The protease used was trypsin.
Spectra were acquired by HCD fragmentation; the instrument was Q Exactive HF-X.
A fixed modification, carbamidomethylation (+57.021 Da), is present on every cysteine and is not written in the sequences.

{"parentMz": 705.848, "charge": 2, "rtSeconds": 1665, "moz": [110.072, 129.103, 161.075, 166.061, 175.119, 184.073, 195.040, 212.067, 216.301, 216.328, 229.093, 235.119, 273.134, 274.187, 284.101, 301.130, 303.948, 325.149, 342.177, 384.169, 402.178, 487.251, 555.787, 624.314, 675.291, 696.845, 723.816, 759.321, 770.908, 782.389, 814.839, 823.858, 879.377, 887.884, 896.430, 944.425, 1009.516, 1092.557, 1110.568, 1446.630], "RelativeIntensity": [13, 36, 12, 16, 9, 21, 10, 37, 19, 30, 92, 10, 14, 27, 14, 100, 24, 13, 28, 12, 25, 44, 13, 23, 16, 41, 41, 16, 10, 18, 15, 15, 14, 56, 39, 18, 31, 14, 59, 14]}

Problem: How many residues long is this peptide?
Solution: Length: 12 residues.

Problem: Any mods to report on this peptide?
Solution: Modifications to report: none.

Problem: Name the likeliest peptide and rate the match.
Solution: YHTINGHNAEVR - secure

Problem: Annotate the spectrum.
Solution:
175.12	y1
274.19	y2
782.39	y7
896.43	y8
1009.52	y9
1110.57	y10
555.79	y10^2
624.31	y11^2
301.13	b2
402.18	b3
1092.56	y10-18
384.17	b3-18
273.13	a2
696.85	prec-18^2
110.07	Imm-H

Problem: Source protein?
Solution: Heterogeneous nuclear ribonucleoproteins A2/B1 (Hnrnpa2b1, O88569), residues 174 to 185.

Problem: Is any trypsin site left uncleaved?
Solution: It has none.